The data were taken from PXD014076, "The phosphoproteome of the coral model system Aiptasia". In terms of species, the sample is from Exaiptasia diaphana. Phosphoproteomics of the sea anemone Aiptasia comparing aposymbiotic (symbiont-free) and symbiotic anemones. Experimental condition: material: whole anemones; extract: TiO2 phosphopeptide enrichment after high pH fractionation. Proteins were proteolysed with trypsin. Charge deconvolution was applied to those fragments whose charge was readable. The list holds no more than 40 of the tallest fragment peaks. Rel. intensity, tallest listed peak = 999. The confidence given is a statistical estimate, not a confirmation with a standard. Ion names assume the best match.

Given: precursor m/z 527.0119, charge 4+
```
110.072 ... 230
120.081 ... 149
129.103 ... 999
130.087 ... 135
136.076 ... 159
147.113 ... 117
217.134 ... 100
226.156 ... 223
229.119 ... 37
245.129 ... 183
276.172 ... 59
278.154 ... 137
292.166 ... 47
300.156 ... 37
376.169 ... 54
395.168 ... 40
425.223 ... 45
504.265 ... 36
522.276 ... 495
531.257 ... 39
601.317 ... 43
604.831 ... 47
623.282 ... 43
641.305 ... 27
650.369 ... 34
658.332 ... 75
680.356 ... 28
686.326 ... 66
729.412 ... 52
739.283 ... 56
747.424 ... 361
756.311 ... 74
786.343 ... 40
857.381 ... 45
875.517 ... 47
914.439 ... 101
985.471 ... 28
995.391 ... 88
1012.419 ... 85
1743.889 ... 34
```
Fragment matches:
ion	m/z
y1	147.11
y2	278.15
y3	425.22
y4	522.28
y5	650.37
y6	747.42
y7	875.52
y10^2	604.83
b2	292.17
b8	1012.42
b15^2	914.44
y1-H2O	129.10
y1-NH3	130.09
y4-H2O	504.27
b6-H3PO4	686.33
b8-NH3	995.39
b9-H3PO4	985.47
int(PF-CO)	217.13
int(KP)	226.16
int(LD)	229.12
int(PF)	245.13
int(FK)	276.17
int(LDA)	300.16
int(PFM)	376.17
int(PKPFM)	601.32
immonium H	110.07
immonium F	120.08
immonium Y	136.08
ID: KYS[+79.9663]TSHLDAFKPKPFMK (0.45) or KYSTS[+79.9663]HLDAFKPKPFMK (0.35) or KYST[+79.9663]SHLDAFKPKPFMK (0.15)
Too few site-determining ions to place the modification firmly.
Protein: Uncharacterized protein (A0A913XAP5); Precursor neutral mass: 2104.018 Da